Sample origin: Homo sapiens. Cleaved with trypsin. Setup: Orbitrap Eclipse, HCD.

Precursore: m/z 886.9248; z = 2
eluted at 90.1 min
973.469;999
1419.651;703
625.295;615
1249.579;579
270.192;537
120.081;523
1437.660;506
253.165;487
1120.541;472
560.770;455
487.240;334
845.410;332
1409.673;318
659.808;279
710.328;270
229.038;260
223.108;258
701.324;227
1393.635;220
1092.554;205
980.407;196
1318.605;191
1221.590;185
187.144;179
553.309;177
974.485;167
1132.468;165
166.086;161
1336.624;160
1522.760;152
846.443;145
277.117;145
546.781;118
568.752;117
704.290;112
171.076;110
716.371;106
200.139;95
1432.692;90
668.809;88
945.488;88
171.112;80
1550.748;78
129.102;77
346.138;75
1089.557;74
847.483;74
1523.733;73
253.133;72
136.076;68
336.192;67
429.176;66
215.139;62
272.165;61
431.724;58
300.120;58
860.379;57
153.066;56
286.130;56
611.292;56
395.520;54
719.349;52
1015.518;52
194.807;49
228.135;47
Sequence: IRPGEYEQFESTIGF
Confidence in the match: 99%
Close rivals: n/a
Modified residues: none
Monoisotopic mass: 1771.8417 Da
Mass error: -3.8 ppm
Cleavages seen: 11 of 14
Organism: Homo sapiens
Precursor neutral mass: 1771.835 Da
Order taken from the database: I1-R2, P3-E5
Fragment matches: immonium F at 120.08; immonium Y at 136.08; y1+ at 166.09; int IG at 171.11; int TI-CO at 187.14; int TI at 215.14; y2+ at 223.11; b2-NH3+ at 253.17; b2+ at 270.19; int FE at 277.12; y3+ at 336.19; b8++ at 487.24; b5+ at 553.31; b9++ at 560.77; b10++ at 625.30; b11-H2O++ at 659.81; b11++ at 668.81; int PGEYEQ at 704.29; b12-H2O++ at 710.33; b6+ at 716.37; b7+ at 845.41; b8+ at 973.47; b9+ at 1120.54; a10+ at 1221.59; b10+ at 1249.58; b11-H2O+ at 1318.61; b11+ at 1336.62; a12+ at 1409.67; b12-H2O+ at 1419.65; b12+ at 1437.66; a13+ at 1522.76; b13+ at 1550.75